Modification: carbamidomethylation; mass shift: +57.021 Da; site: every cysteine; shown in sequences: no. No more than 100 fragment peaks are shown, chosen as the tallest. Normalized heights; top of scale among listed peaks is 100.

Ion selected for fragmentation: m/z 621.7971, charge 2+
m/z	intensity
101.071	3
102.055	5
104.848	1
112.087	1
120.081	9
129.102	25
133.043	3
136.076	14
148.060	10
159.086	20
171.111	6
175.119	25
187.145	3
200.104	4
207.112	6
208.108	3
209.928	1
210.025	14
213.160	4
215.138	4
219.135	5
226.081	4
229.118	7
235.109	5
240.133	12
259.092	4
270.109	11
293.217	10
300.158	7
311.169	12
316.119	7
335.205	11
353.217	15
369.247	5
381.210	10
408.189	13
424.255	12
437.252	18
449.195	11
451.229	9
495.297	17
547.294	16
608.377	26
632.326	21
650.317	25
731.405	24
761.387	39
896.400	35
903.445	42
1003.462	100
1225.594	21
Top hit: (pyro)-QKLAALQDDEE
Reliability: almost certain
Mods: cyclisation to pyroglutamate on the N-terminus
Elemental formula: C52H83N13O22
Calculated mass: 1241.5776 Da
Mass error: +1.7 ppm
Explained intensity: 31%
Backbone bonds with an ion: 6 of 10
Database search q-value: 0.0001
Source protein: Large ribosomal subunit protein uL18 C-terminal eukaryotes domain-containing protein (CHLRE_14g621450v5, A8HP55)
Protein positions: 283-293
Taxon: Chlamydomonas reinhardtii
Residues whose order the peaks leave open: Q1-K2, Q7-E10
Fragment ions:
ion	m/z
Q immonium	101.071
E immonium	102.055
y1	148.060
b2	240.133
y2-H2O	259.092
b3-H2O	335.205
b3	353.217
int. LAAL	369.247
b4	424.255
b5	495.297
b6	608.377
y9	1003.462

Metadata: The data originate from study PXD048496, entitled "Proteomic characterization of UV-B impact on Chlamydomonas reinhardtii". The sample comes from Chlamydomonas reinhardtii. The sample: material: cells, membrane-enriched pellet; treatment: control (UV-B blocked); time: 16 h; medium: High Salt Medium. Peptides were produced with trypsin as the protease. Instrument for these spectra: Q Exactive HF.